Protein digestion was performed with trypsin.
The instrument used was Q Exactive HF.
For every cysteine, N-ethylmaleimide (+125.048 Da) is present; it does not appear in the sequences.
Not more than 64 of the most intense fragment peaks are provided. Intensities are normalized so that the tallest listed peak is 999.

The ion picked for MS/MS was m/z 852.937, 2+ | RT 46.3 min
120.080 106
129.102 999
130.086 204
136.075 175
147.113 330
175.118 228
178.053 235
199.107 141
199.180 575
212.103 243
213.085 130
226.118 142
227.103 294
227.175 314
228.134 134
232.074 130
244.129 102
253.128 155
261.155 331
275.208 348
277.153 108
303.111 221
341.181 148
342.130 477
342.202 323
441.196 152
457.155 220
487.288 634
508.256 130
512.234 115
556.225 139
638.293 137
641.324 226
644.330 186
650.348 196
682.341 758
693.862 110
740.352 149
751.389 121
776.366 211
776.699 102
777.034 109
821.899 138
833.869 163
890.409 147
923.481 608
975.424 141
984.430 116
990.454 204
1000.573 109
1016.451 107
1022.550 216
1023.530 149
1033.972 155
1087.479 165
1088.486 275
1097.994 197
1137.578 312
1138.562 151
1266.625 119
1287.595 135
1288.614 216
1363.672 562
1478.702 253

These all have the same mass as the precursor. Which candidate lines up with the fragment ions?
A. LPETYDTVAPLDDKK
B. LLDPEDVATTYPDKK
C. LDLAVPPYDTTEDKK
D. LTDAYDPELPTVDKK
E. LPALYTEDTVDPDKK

B.

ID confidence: 0.99
Peaks accounted for: [(129.102, "y1-H2O"), (130.086, "y1-NH3"), (136.075, "Imm-Y"), (147.113, "y1"), (199.107, "int. PE-CO"), (199.180, "a2"), (213.085, "int. DP"), (227.103, "int. PE"), (227.175, "b2"), (244.129, "int. DK"), (275.208, "y2"), (341.181, "int. PDK"), (342.130, "int. DPE"), (342.202, "b3"), (441.196, "int. PEDV"), (457.155, "int. DPED"), (487.288, "y4"), (512.234, "int. PEDVA"), (650.348, "y5"), (682.341, "y12++"), (751.389, "y6"), (923.481, "y8"), (1022.550, "y9"), (1137.578, "y10"), (1266.625, "y11"), (1363.672, "y12"), (1478.702, "y13")]